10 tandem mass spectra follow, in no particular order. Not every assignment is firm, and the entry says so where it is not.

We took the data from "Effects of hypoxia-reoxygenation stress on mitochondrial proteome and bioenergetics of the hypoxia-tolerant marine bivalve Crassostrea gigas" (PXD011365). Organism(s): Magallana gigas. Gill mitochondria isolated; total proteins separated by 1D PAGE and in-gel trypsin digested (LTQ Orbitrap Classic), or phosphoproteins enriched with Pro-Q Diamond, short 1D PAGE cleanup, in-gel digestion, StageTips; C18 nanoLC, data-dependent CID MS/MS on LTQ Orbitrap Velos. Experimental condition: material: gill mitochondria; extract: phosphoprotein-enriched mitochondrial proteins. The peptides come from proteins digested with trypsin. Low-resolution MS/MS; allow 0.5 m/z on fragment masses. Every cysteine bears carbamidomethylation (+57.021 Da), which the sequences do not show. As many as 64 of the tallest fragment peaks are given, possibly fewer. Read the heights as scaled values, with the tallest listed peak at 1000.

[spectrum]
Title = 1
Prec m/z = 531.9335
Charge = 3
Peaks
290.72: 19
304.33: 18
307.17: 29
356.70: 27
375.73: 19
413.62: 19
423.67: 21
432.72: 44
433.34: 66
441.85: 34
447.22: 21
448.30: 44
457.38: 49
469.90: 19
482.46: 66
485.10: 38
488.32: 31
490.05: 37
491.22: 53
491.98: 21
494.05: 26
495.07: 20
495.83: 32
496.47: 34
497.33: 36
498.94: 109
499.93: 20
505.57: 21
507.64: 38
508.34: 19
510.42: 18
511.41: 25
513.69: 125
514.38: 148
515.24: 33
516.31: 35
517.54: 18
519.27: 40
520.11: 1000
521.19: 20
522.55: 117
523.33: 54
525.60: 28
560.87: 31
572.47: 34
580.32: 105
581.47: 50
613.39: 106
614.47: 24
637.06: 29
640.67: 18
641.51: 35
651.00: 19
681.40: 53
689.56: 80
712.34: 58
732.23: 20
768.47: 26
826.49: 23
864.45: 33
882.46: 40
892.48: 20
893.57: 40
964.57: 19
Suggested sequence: no reliable match

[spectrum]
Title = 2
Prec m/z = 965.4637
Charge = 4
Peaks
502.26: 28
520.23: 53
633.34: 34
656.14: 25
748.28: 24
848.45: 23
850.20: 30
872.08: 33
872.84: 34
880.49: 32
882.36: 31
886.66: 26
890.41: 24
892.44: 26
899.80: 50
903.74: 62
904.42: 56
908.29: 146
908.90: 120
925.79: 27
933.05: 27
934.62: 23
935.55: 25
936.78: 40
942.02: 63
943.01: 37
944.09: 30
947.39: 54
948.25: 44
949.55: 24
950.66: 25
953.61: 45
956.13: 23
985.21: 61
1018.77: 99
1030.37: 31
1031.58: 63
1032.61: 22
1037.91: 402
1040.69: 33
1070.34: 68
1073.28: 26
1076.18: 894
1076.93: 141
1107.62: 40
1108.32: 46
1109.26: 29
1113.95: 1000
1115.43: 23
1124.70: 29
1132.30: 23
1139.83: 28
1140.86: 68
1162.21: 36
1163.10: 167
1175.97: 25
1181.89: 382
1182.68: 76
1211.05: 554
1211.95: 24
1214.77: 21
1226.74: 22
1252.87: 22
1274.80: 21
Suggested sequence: no reliable match

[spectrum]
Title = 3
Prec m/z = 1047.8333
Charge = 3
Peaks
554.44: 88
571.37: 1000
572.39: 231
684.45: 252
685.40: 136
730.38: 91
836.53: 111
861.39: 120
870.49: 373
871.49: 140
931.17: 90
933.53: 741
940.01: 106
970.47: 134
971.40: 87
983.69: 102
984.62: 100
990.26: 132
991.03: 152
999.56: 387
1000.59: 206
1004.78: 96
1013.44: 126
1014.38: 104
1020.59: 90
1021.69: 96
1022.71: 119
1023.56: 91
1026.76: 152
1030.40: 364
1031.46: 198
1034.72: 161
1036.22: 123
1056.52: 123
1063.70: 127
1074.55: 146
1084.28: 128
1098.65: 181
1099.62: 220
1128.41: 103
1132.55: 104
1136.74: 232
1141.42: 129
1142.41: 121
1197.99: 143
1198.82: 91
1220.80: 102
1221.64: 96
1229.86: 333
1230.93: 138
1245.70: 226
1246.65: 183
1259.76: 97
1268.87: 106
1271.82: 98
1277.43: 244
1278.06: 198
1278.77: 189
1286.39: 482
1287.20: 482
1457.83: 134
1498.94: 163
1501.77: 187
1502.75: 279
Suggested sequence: no reliable match

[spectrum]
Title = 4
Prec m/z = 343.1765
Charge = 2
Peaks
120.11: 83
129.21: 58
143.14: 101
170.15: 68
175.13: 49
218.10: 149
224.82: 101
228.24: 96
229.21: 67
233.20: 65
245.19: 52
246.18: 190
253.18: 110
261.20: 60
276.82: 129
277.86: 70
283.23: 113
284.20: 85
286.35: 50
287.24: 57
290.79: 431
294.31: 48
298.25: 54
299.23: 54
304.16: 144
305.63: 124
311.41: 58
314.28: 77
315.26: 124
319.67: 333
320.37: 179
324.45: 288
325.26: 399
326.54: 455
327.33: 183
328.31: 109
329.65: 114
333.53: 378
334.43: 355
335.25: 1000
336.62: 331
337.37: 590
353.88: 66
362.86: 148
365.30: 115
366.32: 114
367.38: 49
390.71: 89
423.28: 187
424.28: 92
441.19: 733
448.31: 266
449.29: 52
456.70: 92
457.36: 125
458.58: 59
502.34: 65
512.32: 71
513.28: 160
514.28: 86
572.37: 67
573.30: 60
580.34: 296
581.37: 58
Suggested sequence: no confident match

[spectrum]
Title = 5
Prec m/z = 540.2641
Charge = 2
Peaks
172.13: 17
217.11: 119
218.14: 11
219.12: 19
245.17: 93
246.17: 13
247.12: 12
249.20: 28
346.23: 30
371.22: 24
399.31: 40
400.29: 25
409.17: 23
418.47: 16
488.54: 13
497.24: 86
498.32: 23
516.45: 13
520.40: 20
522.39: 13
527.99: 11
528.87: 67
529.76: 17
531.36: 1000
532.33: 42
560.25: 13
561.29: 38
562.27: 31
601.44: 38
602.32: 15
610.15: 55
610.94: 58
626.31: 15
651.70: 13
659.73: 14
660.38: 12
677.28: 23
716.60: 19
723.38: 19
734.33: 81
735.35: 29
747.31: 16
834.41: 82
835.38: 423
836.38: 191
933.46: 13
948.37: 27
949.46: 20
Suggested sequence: MLTGGFYYK (prob. 0.60)
Fragment matches:
217.11 → a2
245.17 → b2
346.23 → b3
409.17 → y7-H2O 2+
531.36 → p-H2O 2+
677.28 → y5
734.33 → y6
735.35 → y6 iso1
835.38 → y7
836.38 → y7 iso1
948.37 → y8
949.46 → y8 iso1

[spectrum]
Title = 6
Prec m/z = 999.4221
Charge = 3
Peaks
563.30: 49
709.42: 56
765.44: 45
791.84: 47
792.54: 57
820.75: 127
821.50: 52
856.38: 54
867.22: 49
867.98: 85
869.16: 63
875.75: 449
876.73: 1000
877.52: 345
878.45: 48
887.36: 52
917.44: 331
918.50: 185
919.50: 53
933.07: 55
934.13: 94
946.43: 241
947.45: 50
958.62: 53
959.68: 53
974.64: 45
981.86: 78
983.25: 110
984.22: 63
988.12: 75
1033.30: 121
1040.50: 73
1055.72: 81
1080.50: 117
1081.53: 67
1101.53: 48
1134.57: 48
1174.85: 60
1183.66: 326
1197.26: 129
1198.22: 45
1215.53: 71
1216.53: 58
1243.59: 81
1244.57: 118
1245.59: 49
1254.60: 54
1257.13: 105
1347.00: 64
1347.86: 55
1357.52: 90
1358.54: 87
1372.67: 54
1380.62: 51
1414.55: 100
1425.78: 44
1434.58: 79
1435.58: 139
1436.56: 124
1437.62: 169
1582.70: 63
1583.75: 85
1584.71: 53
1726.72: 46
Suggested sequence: no reliable match

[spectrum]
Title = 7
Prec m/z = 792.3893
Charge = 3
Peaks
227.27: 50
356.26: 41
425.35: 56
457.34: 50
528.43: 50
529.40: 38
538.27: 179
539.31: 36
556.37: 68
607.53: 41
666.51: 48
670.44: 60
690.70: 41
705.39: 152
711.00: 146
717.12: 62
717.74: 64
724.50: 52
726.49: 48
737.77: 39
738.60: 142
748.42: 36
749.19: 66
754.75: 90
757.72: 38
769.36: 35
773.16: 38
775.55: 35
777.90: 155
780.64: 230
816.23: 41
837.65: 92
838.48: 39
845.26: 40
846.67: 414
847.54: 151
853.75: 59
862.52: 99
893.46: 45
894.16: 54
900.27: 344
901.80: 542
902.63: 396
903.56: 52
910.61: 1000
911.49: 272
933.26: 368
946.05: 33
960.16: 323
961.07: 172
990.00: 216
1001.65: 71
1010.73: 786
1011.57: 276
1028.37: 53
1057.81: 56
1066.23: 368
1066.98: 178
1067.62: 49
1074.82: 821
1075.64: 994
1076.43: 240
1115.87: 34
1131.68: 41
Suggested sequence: unidentified

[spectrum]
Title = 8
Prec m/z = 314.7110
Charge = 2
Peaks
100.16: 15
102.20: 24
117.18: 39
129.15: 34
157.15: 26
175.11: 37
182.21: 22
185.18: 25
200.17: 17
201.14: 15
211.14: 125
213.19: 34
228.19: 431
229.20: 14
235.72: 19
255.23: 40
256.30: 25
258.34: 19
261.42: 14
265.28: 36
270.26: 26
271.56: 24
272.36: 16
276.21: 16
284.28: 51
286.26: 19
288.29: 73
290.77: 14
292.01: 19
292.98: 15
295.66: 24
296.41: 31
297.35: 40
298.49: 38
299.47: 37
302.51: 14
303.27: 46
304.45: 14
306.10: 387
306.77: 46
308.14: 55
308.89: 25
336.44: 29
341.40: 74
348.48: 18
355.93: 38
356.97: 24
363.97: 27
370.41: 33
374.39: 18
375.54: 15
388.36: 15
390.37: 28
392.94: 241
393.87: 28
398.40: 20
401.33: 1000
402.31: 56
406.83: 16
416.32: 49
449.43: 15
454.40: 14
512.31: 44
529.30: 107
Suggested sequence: none found

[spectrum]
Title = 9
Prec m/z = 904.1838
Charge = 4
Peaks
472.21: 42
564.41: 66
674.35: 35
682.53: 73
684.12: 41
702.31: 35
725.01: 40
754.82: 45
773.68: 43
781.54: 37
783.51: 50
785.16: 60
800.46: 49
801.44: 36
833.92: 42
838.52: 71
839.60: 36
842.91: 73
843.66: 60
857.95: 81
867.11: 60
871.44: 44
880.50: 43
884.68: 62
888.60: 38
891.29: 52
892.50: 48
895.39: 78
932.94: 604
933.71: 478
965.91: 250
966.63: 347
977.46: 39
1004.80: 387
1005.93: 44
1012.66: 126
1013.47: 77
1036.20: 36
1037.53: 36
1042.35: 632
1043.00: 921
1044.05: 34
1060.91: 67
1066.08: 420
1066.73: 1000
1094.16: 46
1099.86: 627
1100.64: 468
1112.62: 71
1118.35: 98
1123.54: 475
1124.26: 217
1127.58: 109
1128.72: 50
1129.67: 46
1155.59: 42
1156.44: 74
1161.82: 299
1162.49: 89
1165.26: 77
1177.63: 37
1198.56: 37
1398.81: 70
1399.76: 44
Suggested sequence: unassigned

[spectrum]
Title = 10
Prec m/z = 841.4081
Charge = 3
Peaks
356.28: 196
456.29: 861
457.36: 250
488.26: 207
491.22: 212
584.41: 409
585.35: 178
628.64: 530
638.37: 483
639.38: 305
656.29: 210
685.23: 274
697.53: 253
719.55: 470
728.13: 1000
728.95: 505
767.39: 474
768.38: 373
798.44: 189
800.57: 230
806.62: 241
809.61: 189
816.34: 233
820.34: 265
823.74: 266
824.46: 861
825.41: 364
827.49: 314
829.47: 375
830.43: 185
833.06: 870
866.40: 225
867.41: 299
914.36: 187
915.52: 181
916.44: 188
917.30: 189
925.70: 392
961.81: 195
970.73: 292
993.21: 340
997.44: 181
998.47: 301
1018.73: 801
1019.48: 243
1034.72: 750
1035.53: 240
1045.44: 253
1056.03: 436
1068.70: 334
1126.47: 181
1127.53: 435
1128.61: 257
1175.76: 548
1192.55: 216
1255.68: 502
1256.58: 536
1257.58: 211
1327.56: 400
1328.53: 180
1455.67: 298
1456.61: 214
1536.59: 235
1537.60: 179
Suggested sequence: no reliable match